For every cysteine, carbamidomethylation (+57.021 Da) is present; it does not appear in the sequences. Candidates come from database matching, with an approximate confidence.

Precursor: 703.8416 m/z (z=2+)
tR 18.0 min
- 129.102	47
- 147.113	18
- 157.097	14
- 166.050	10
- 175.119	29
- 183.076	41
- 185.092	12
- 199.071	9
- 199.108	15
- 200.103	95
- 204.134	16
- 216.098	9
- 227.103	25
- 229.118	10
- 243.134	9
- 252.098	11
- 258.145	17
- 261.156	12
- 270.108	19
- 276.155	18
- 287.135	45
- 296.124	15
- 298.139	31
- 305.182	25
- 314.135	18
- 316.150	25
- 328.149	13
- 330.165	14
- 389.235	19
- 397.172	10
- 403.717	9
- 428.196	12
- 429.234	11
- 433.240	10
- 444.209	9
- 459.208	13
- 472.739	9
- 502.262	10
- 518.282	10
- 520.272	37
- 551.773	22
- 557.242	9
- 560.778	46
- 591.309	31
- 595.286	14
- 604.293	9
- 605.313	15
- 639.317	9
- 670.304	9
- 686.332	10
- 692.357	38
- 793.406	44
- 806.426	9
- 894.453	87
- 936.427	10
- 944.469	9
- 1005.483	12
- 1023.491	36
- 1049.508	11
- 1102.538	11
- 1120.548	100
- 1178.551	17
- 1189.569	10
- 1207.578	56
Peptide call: AQSPETTTASQTGK (confident)
Precursor error: +0.1 ppm | Matched intensity: 71% | Bonds covered: 12 of 13 | Measured neutral mass: 1405.669 Da | Residues whose order the peaks leave open: A1-Q2
Ion assignments:
- 129.102	47 y1-H2O
- 147.113	18 y1
- 157.097	14 internal SP-CO
- 166.050	10 none
- 175.119	29 none
- 183.076	41 b2-NH3
- 185.092	12 internal SP
- 199.071	9 none
- 199.108	15 internal PE-CO
- 200.103	95 b2
- 204.134	16 y2
- 216.098	9 internal QS
- 227.103	25 internal PE
- 229.118	10 none
- 243.134	9 none
- 252.098	11 none
- 258.145	17 none
- 261.156	12 none
- 270.108	19 b3-NH3
- 276.155	18 none
- 287.135	45 b3
- 296.124	15 internal SPE-H2O
- 298.139	31 none
- 305.182	25 y3
- 314.135	18 internal SPE
- 316.150	25 none
- 328.149	13 internal PET
- 330.165	14 none
- 389.235	19 none
- 397.172	10 none
- 403.717	9 none
- 428.196	12 none
- 429.234	11 none
- 433.240	10 y4
- 444.209	9 none
- 459.208	13 none
- 472.739	9 none
- 502.262	10 y5-H2O
- 518.282	10 none
- 520.272	37 y5
- 551.773	22 y11-H2O(2+)
- 557.242	9 none
- 560.778	46 y11(2+)
- 591.309	31 y6
- 595.286	14 y12-H2O(2+)
- 604.293	9 y12(2+)
- 605.313	15 none
- 639.317	9 none
- 670.304	9 none
- 686.332	10 none
- 692.357	38 y7
- 793.406	44 y8
- 806.426	9 none
- 894.453	87 y9
- 936.427	10 none
- 944.469	9 none
- 1005.483	12 y10-H2O
- 1023.491	36 y10
- 1049.508	11 none
- 1102.538	11 y11-H2O
- 1120.548	100 y11
- 1178.551	17 none
- 1189.569	10 y12-H2O
- 1207.578	56 y12

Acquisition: The sample comes from Homo sapiens. Sample details: clinical group: histologically normal; time: adult; material: ovary; extract: SDS-PAGE gel protein fractionation; method: gel fractionation, LTQ Orbitrap Elite; fraction: 06. Proteins were proteolysed with trypsin. Fragmented using HCD.